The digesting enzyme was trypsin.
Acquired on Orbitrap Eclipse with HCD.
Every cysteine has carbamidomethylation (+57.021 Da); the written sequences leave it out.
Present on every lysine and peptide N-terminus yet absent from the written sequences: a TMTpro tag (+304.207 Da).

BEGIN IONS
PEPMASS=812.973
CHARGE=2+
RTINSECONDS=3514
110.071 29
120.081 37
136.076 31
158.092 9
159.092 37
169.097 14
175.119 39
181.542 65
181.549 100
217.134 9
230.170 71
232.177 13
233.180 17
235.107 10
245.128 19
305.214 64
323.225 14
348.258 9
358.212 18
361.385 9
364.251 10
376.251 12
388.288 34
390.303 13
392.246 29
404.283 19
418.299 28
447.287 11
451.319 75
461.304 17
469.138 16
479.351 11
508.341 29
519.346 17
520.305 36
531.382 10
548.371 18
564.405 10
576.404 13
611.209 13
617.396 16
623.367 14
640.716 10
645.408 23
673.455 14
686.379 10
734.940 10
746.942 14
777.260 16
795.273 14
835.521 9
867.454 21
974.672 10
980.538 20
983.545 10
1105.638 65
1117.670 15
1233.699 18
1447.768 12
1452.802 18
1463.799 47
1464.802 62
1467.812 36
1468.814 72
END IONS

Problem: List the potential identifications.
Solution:
1. SQPSYIPFLLR	98%

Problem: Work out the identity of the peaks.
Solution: {"120.081": "immonium F", "136.076": "immonium Y", "158.092": "y1-NH3", "175.119": "y1", "305.214": "intact tag", "358.212": "int(IPF)", "364.251": "a1", "392.246": "b1", "520.305": "b2", "645.408": "y5", "686.379": "b4-H2O", "867.454": "b5", "980.538": "b6", "1105.638": "y9", "1233.699": "y10"}

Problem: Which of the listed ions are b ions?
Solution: b1, b2, b5 and b6.

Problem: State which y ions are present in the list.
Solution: y1, y5, y9 and y10.

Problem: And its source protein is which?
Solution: Cadherin EGF LAG seven-pass G-type receptor 2 (Celsr2, Q9R0M0), residues 2675 to 2685.

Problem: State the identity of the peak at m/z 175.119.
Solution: That's y1 at m/z 175.119, in other words the last residue (R), charge 1+.